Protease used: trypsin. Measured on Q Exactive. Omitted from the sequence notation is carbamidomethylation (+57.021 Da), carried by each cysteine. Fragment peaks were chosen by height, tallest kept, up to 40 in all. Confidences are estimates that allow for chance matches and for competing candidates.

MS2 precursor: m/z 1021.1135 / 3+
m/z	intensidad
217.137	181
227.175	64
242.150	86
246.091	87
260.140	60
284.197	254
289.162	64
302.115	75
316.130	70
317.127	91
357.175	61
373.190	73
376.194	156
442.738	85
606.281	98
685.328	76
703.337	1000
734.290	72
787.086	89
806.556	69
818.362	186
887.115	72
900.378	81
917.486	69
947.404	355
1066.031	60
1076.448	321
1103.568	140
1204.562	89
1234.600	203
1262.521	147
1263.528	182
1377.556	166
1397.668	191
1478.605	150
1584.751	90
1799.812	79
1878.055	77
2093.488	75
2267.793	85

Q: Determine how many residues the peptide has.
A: It has 25 residues.

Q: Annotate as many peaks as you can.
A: y2 +NR 289.162, y3 +S 376.194, y5 +TE 606.281, y6 +P 703.337, y7 +D 818.362, y8 +E 947.404, y9 +E 1076.448, y10 +W 1262.521, y11 +D 1377.556, y12 +T 1478.605, b3 +AIV 284.197, b9 917.486, b10 +W 1103.568, b11 +M 1234.600, b12 +Y 1397.668, b15 +WTD 1799.812, y6-H2O 685.328, internal DW 302.115, internal WE 316.130, y10 isotope 1263.528

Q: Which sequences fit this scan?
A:
#1 AIVVDPQHGWMYWTDWEEDPTESNR (prob. 90%)

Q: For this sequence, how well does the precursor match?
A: Computed m/z 1021.1189, giving -5.3 ppm error.

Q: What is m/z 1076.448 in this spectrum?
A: m/z 1076.448 is identified as y9, representing the last 9 residues (EEDPTESNR), charge 1+.